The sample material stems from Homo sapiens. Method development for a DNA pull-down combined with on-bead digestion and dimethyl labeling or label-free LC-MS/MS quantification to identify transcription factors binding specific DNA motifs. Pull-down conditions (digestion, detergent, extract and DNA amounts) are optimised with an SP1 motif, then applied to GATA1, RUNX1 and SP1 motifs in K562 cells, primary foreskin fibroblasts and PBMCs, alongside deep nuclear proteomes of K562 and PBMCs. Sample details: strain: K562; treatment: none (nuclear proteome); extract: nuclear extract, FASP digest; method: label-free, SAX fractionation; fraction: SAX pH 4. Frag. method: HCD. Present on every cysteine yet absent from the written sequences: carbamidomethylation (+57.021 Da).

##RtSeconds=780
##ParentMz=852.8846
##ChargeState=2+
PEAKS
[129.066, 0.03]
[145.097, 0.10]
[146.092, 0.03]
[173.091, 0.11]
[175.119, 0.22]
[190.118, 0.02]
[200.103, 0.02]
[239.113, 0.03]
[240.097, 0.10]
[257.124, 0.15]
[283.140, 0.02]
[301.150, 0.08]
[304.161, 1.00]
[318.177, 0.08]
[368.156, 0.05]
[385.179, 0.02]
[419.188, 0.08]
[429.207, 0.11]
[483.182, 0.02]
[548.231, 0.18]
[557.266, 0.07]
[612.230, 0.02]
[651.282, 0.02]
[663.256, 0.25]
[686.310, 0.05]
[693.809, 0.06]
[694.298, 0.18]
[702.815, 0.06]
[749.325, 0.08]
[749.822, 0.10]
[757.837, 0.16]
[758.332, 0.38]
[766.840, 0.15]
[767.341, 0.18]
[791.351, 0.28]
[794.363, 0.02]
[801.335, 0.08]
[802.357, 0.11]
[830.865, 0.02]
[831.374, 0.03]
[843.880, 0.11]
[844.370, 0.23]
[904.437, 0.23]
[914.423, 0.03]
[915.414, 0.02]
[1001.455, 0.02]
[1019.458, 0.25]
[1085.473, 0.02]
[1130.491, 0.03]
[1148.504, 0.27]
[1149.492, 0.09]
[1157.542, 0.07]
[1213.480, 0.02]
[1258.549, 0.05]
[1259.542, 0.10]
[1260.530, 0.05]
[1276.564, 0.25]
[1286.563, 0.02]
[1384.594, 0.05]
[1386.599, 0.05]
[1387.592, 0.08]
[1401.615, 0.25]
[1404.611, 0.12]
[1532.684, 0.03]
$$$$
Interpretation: TAQQQEDIKDEDER - very strong
Formula: C67H109N21O31
Share of listed intensity explained: 88%
Protein: FAS-associated factor 1 (FAF1, Q9UNN5)
Position in protein: 488-501
Protein's organism: Homo sapiens
Observed mass: 1703.755 Da
Order not fixed by the main ion series: none
Ion assignments:
m/z 175.12: y1
m/z 304.16: y2
m/z 419.19: y3
m/z 548.23: y4
m/z 663.26: y5
m/z 791.35: y6
m/z 904.44: y7
m/z 1019.46: y8
m/z 1148.50: y9
m/z 1276.56: y10
m/z 1404.61: y11
m/z 702.82: y11 2+
m/z 1532.68: y12
m/z 766.84: y12 2+
m/z 802.36: y13 2+
m/z 173.09: b2
m/z 301.15: b3
m/z 429.21: b4
m/z 557.27: b5
m/z 686.31: b6
m/z 801.34: b7
m/z 914.42: b8
m/z 1157.54: b10
m/z 1401.62: b12
m/z 1001.46: y8-H2O
m/z 1130.49: y9-H2O
m/z 1258.55: y10-H2O
m/z 1259.54: y10-NH3
m/z 1386.60: y11-H2O
m/z 1387.59: y11-NH3
m/z 693.81: y11-H2O 2+
m/z 694.30: y11-NH3 2+
m/z 757.84: y12-H2O 2+
m/z 758.33: y12-NH3 2+
m/z 283.14: b3-H2O
m/z 1384.59: b12-NH3
m/z 145.10: a2
m/z 843.88: p-H2O 2+
m/z 844.37: p-NH3 2+
m/z 200.10: int. AQ
m/z 257.12: int. QQ
m/z 385.18: int. QQQ
m/z 767.34: y12 2+ 13C